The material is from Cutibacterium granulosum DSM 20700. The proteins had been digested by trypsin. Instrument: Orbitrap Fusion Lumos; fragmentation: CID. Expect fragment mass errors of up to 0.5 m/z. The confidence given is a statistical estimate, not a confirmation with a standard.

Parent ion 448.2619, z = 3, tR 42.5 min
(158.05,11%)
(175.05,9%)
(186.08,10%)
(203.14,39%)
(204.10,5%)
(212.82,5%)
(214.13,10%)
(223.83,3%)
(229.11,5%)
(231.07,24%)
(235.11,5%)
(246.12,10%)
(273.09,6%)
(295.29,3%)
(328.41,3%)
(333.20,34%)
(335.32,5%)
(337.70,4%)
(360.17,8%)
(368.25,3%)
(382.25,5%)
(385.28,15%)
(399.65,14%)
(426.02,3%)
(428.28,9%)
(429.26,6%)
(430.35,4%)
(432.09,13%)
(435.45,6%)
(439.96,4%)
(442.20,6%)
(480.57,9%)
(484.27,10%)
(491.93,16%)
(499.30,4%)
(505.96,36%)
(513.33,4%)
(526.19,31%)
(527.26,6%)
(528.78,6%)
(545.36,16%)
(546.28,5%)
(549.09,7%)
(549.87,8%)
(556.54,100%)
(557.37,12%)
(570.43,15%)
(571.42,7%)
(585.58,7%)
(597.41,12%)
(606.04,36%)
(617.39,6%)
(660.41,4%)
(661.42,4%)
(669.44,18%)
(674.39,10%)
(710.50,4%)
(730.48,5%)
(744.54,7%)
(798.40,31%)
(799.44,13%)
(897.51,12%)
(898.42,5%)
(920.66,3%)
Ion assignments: 505.96: b10++, 333.20: y3+, 798.40: b8+, 669.44: b7+, 545.36: y5+, 570.43: b6+ or y11-H2O++, 399.65: b8++, 799.44: b8+ 13C, 897.51: b9+, 158.05: a2+ or y1-NH3+, 674.39: y6+, 246.12: y2+, 186.08: b2+, 175.05: y1+, 428.28: b4+, 898.42: b9+ 13C, 546.28: y5+ 13C, 335.32: b7++, 229.11: y2-NH3+, 337.70: y6++, 499.30: b5+
Ranking: {"KGIEAAVEVISAR": 0.99}
Modifications: none | Calculated mass: 1341.7616 Da | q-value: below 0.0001 | Source protein: Chaperonin GroEL (groEL, A0A9X5LSW1) | Taxon: Cutibacterium granulosum | Observed mass: 1341.764 Da | Order not fixed by the main ion series: K1-G2, I3-E4, A6-V7